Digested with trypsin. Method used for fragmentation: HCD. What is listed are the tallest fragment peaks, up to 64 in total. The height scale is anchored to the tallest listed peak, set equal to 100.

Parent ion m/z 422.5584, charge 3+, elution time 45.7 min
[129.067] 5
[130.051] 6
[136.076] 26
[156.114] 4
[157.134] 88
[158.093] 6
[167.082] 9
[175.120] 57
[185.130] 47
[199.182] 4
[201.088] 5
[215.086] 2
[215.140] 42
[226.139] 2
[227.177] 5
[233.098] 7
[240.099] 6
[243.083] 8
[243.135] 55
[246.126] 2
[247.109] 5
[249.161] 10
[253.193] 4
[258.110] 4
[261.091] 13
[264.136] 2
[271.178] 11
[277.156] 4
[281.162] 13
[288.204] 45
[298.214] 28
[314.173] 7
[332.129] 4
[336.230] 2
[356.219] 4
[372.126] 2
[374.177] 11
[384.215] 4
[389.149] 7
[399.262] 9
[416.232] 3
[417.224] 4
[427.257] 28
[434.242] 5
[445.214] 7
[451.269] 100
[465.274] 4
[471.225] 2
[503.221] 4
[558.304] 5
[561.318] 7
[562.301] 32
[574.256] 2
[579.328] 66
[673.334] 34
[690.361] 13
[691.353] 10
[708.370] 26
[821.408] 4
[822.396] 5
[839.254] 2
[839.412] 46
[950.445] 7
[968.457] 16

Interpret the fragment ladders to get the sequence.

The precursor is at m/z 422.5584, its charge is 3+, and its neutral mass is 1264.653 Da.

Start at 19.018 (water plus a proton) and follow the y series from the C-terminus:
y1 175.120: +156.102 = R
y2 288.204: +113.084 = L/I
y3 451.269: +163.065 = Y
y4 579.328: +128.059 = Q
y5 708.370: +129.042 = E
y6 839.412: +131.042 = M
y7 968.457: +129.045 = E
Difference between MH+ and the last y ion: 297.20 = an unread stretch

Beginning at a proton (1.007), read the b ions from the N-terminus:
b2 185.130: +184.123 = a gap consistent with A + L/I
b3 298.214: +113.084 = L/I
b4 427.257: +129.043 = E
b5 558.304: +131.047 = M

What the steps support is (184.123 Da)LEMEQYLR; they leave the rest open. L is written for L/I.

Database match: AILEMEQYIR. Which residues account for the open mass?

184.123: AI, 184.121 by calculation
Its calculated mass is 1264.649 Da, and the precursor gives 1264.653.

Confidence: 0.99
Fragment matches: 136.076 = immonium Y | 157.134 = a2+ | 158.093 = y1-NH3+ | 175.120 = y1+ | 185.130 = b2+ | 199.182 = internal IL-CO | 215.140 = internal LE-CO | 226.139 = y3++ | 227.177 = internal IL | 233.098 = internal EM-CO | 240.099 = internal EQ-H2O | 243.083 = internal EM-H2O | 243.135 = internal LE | 249.161 = internal YI-CO | 258.110 = internal EQ | 261.091 = internal EM | 271.178 = y2-NH3+ | 277.156 = internal YI | 288.204 = y2+ | 298.214 = b3+ | 356.219 = internal ILE | 374.177 = internal LEM | 389.149 = internal MEQ | 399.262 = a4+ | 427.257 = b4+ | 434.242 = y3-NH3+ | 451.269 = y3+ | 503.221 = internal LEME | 558.304 = b5+ | 561.318 = y4-H2O+ | 562.301 = y4-NH3+ | 579.328 = y4+ | 690.361 = y5-H2O+ | 708.370 = y5+ | 821.408 = y6-H2O+ | 839.412 = y6+ | 950.445 = y7-H2O+ | 968.457 = y7+